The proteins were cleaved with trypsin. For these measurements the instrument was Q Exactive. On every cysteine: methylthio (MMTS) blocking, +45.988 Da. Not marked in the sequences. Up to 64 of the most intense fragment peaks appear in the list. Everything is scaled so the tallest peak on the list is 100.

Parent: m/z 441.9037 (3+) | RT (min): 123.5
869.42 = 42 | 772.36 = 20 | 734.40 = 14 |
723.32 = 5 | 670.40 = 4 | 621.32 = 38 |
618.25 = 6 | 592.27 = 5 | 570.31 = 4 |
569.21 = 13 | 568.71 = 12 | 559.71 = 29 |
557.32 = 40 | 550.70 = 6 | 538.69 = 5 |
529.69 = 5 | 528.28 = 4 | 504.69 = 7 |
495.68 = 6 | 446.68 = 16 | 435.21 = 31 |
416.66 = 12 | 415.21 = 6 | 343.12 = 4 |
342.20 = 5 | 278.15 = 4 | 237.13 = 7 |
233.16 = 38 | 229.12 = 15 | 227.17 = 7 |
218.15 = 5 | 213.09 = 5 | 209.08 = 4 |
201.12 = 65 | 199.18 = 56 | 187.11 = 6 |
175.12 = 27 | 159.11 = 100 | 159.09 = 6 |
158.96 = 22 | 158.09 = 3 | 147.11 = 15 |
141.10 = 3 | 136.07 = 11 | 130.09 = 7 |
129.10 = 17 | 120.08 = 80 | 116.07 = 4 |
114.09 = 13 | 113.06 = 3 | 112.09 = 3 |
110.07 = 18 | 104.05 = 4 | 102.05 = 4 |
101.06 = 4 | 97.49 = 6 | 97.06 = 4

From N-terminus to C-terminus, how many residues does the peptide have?
The peptide is 11 residues long.

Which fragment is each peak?
102.05 = imm(E), 104.05 = imm(M), 110.07 = imm(H), 129.10 = y1-H2O, 130.09 = y1-NH3, 147.11 = y1, 199.18 = a2, 227.17 = b2, 278.15 = y2, 342.20 = b3, 415.21 = y3, 435.21 = y7++, 592.27 = internal-PDLEH, 772.36 = y6, 869.42 = y7

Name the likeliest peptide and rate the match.
LIDIPDLEHMK, high

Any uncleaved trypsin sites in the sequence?
None present.

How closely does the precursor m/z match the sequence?
With a calculated m/z of 441.9041, the error comes to -0.9 ppm.